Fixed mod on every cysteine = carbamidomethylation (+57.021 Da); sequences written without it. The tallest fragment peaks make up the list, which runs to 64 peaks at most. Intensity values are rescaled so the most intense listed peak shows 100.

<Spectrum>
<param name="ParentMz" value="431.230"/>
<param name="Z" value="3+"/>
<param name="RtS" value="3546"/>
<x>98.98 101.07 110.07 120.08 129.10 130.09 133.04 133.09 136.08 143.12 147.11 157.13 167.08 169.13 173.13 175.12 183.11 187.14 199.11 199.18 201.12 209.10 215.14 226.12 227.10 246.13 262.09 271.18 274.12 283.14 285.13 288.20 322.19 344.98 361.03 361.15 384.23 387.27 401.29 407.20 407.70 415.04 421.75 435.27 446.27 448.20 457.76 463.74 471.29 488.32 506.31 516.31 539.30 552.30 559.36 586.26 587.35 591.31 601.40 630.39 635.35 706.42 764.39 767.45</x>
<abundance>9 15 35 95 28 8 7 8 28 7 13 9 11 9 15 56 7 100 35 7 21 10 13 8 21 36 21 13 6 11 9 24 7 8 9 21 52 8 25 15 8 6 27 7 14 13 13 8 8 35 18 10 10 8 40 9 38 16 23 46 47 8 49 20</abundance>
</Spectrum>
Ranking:
#1 NM(ox)VPQFATVIR [0.99]
Mods: oxidation on M2 | Calculated mass: 1290.6754 Da | Share of listed intensity explained: 28% | Cleavages seen: 8 of 10 | Residues whose order the peaks leave open: N1-M2, P4-Q5
Interpreted peaks: 175.12 is y1+; 288.20 is y2+; 387.27 is y3+; 488.32 is y4+; 559.36 is y5+; 706.42 is y6+; 262.09 is b2+; 361.15 is b3+; 586.26 is b5+; 271.18 is y2-NH3+; 471.29 is y4-NH3+; 457.76 is y8-NH3++; 101.07 is imm Q; 120.08 is imm F

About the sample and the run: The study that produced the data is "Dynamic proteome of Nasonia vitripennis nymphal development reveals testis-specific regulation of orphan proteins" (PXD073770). The sample is from Nasonia vitripennis. Digest: trypsin. Instrument = Q Exactive HF.